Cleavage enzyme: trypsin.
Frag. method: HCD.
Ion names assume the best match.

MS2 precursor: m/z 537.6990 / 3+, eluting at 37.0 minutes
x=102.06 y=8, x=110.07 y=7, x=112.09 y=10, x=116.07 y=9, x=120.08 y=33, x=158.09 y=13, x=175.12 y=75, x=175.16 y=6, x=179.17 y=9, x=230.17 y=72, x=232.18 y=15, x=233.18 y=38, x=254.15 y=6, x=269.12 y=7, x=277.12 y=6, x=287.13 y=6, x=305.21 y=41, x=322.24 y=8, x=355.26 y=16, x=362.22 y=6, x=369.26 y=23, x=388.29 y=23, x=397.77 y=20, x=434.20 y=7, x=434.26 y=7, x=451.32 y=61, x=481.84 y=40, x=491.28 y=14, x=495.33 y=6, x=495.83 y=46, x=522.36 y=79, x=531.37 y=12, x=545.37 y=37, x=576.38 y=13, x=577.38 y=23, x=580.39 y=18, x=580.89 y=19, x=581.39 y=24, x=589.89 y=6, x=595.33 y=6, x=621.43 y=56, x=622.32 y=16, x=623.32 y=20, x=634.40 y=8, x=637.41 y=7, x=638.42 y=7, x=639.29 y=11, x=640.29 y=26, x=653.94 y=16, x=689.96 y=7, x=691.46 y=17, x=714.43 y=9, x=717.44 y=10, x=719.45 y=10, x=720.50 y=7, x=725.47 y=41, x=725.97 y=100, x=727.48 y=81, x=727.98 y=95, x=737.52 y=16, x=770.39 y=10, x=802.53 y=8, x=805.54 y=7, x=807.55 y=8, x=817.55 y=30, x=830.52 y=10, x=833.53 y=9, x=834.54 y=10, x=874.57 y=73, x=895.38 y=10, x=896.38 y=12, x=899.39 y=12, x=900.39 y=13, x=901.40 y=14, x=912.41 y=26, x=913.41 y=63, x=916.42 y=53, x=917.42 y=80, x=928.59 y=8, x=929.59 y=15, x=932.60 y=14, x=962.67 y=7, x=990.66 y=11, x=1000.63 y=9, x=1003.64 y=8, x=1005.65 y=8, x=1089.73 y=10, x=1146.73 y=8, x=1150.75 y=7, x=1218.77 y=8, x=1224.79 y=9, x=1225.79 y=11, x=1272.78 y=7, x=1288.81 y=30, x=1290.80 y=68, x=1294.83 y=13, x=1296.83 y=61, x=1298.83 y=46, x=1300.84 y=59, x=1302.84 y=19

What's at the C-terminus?
Lysine, i.e. K.

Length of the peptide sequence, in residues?
Residues: 7.

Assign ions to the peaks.
y1 +K[TMTpro] = 451.32 | y2 +A = 522.36 | y3 +V = 621.43 | y5 +PV = 817.55 | y6 +G = 874.57 | b1 +[TMTpro]-K[TMTpro] = 737.52 | b1 2+ = 369.26 | b2 2+ +G = 397.77 | b4 +PV = 990.66 | b4 2+ = 495.83 | b5 +V = 1089.73 | b5 2+ = 545.37 | b6 2+ +A = 580.89 | a4 = 962.67 | internal GPV = 254.15 | whole tag = 305.21 | b6 2+ 13C = 581.39

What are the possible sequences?
[TMTpro]-K[TMTpro]GPVVAK[TMTpro], probability 0.99

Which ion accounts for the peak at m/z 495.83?
The annotation at m/z 495.83 is b4 2+, which stands for the first 4 residues (KGPV), charge 2+.

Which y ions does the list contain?
y1, y2, y3, y5 and y6.

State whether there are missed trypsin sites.
Cleavage did not occur after K1; the total is 1.

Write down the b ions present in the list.
b1, b2, b4, b5 and b6.